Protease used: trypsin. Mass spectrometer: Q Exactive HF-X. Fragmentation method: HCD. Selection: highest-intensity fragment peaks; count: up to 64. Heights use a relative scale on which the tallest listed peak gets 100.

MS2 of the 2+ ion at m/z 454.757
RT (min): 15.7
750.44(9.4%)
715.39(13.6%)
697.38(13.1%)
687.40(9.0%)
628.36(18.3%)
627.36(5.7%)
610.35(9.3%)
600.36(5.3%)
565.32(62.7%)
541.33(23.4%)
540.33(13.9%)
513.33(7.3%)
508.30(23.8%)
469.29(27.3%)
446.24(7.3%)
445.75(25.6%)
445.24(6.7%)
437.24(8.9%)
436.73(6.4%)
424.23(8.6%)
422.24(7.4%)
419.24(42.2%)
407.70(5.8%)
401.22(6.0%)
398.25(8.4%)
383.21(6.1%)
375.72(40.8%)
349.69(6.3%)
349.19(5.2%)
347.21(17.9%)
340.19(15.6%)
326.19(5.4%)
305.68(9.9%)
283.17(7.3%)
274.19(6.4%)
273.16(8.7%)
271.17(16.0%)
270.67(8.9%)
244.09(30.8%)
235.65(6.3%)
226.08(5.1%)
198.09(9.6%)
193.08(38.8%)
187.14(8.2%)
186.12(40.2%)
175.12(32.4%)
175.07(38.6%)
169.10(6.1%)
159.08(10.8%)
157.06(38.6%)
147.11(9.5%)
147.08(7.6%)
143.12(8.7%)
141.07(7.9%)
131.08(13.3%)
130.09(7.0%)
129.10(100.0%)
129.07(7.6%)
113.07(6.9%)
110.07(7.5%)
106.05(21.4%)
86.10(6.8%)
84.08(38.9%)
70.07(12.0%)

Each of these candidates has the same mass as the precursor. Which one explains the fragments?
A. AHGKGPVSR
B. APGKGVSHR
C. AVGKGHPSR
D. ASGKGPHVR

Candidate D, ASGKGPHVR. Match counts for b and y ions: 2 for A, 3 for B, 2 for C and 11 for D.

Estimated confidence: 99%
Peak labels: [(70.07, "imm. P"), (84.08, "imm. K-NH3"), (110.07, "imm. H"), (131.08, "a2"), (141.07, "b2-H2O"), (159.08, "b2"), (175.12, "y1"), (198.09, "b3-H2O"), (273.16, "internal SGK"), (274.19, "y2"), (283.17, "y5^2"), (326.19, "b4-H2O"), (347.21, "y6^2"), (375.72, "y7^2"), (383.21, "b5-H2O"), (401.22, "b5"), (419.24, "y8^2"), (445.75, "precursor-H2O^2"), (446.24, "precursor-NH3^2"), (508.30, "y4"), (565.32, "y5"), (750.44, "y7")]
Apparently also in the isolation window: RAAVAASSSS, charge 2, m/z 453.74; its peaks: y1 106.05, y2 193.08, b4 398.25, b5 469.29, b6 540.33, b7 627.36